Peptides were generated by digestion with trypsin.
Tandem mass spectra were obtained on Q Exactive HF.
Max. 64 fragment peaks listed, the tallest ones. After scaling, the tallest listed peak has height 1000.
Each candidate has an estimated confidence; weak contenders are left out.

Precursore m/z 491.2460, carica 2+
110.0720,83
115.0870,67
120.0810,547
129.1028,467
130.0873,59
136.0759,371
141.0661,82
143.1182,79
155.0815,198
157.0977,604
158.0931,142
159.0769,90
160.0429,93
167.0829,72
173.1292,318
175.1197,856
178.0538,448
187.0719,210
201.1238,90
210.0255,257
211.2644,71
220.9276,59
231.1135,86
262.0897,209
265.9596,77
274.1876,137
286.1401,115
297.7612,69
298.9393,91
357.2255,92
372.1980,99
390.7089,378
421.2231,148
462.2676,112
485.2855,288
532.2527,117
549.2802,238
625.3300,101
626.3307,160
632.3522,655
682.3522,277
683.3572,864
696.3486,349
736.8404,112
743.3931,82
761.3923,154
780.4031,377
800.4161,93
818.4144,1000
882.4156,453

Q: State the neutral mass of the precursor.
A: (m/z − 1.00728) × 2 = 980.477 Da.

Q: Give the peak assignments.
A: 175.12: y1 +R, 274.19: y2 +V, 421.22: y3 +M[Oxidation], 549.28: y4 +Q, 696.35: y5 +F, 882.42: y7 +GE, 157.10: b2 +VG, 286.14: b3 +E, 158.09: y1-NH3, 357.23: y3-CH4SO, 485.29: y4-CH4SO, 532.25: y4-NH3, 632.35: y5-CH4SO, 761.39: y6-CH4SO, 818.41: y7-CH4SO, 129.10: a2, 120.08: Imm-F

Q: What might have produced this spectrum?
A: VGEFQM[Oxidation]VR
P(correct): 99%